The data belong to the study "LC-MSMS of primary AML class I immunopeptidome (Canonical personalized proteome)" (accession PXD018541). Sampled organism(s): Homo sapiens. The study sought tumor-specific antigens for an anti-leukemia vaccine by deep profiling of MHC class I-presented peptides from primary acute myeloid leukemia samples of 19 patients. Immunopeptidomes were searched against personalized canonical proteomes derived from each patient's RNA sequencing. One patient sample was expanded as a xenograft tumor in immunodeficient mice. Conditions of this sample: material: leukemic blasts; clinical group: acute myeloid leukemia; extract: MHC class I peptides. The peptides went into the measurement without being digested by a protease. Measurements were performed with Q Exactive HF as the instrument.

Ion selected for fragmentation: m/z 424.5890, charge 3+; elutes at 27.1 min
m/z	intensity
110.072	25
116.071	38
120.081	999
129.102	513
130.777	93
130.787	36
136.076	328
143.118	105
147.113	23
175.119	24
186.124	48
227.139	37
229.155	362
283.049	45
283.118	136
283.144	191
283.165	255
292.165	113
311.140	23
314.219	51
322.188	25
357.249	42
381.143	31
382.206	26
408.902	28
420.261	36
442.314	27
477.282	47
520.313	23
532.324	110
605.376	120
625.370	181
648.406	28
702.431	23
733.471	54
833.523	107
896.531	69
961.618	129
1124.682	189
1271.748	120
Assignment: FYKGKKYKPL, probability 0.99
Modifications: none
Formula: C64H98N14O13
Precursor mass error: +1.1 ppm
Matched intensity: 59%
Bond coverage: 7 of 9
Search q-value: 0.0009
Protein match: Large ribosomal subunit protein uL29 (RPL35, P42766)
Residues: 72-81
Taxon: Homo sapiens
Assigned peaks:
110.072	25	n/a
116.071	38	n/a
120.081	999	F immonium
129.102	513	n/a
130.777	93	n/a
130.787	36	n/a
136.076	328	Y immonium
143.118	105	n/a
147.113	23	n/a
175.119	24	n/a
186.124	48	KG internal
227.139	37	n/a
229.155	362	y2
283.049	45	n/a
283.118	136	n/a
283.144	191	a2
283.165	255	n/a
292.165	113	YK internal
311.140	23	b2
314.219	51	KGK internal
322.188	25	n/a
357.249	42	y3
381.143	31	n/a
382.206	26	n/a
408.902	28	n/a
420.261	36	KKY internal
442.314	27	KGKK internal
477.282	47	YKGK internal
520.313	23	y4
532.324	110	n/a
605.376	120	n/a
625.370	181	n/a
648.406	28	y5
702.431	23	n/a
733.471	54	n/a
833.523	107	y7
896.531	69	n/a
961.618	129	y8
1124.682	189	y9
1271.748	120	parent